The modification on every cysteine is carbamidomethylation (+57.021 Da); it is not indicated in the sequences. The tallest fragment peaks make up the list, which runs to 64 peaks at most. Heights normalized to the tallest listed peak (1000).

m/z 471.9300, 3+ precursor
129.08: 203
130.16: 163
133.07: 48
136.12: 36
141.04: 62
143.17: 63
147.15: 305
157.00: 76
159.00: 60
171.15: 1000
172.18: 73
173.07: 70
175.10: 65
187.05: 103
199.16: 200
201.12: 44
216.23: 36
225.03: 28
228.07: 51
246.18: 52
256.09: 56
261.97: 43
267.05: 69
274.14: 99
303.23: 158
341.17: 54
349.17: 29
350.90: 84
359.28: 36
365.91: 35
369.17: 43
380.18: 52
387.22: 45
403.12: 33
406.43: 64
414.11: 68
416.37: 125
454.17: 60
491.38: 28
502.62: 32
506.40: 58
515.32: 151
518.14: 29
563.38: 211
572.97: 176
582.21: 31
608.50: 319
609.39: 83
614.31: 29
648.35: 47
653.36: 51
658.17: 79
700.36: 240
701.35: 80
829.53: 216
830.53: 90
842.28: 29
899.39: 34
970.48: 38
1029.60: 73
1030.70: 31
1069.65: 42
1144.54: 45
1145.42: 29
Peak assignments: 147.15 = y1 +K | 246.18 = y2 +V | 359.28 = y3 +I | 416.37 = y4 +G | 515.32 = y5 +V | 614.31 = y6 +V | 267.05 = b2 +S[Phospho]V | 380.18 = b3 +L | 899.39 = b8 | 129.08 = y1-H2O | 582.21 = b5-H2O | 136.12 = Imm-Y
Ranked matches:
1) S[Phospho]VLYGISVVGIVK (confidence 80%)
2) SVLY[Phospho]GISVVGIVK (confidence 15%)

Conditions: Species of origin: Homo sapiens. Recorded for this sample: material: purified recombinant Drp1 protein; extract: in-gel trypsin digest. The experiment used Orbitrap Fusion as its mass spectrometer. Fragment tolerance: 0.5 m/z.